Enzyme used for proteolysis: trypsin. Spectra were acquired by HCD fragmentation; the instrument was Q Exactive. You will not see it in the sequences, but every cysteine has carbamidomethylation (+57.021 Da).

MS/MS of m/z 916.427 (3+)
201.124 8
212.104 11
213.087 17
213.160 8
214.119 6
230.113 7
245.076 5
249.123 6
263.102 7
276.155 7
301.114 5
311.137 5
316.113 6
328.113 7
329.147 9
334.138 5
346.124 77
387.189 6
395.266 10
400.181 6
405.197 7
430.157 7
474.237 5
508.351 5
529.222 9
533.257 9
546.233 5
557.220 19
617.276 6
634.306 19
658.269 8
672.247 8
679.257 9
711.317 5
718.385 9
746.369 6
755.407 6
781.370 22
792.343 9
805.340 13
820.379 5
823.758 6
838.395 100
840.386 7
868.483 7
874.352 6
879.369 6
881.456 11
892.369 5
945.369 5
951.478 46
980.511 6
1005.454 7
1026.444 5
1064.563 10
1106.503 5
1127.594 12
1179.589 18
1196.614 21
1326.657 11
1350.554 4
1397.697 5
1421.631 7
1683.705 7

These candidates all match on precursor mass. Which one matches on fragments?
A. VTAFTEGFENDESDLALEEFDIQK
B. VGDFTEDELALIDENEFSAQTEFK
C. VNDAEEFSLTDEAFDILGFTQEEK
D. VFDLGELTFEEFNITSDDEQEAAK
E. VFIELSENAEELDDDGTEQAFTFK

Choice C (VNDAEEFSLTDEAFDILGFTQEEK). A count of matched b and y ions gives 1 for A, 0 for B, 21 for C, 0 for D and 0 for E.

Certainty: very high, 99%
Assigned peaks: 201.12 internal SL, 212.10 internal TQ-H2O, 214.12 b2, 230.11 internal TQ, 245.08 internal DE, 249.12 internal FT, 263.10 internal FD, 276.16 y2, 301.11 internal NDA, 311.14 b3-H2O, 316.11 internal DAE, 328.11 internal TDE-H2O, 329.15 b3, 334.14 internal AFD, 346.12 internal TDE, 387.19 y3-H2O, 400.18 b4, 405.20 y3, 430.16 internal NDAE, 529.22 b5, 533.26 y4, 617.28 y5-NH3, 634.31 y5, 658.27 b6, 781.37 y6, 805.34 b7, 820.38 y7-H2O, 838.40 y7, 874.35 b8-H2O, 892.37 b8, 951.48 y8, 1005.45 b9, 1064.56 y9, 1106.50 b10, 1179.59 y10, 1326.66 y11, 1397.70 y12, 1683.71 b15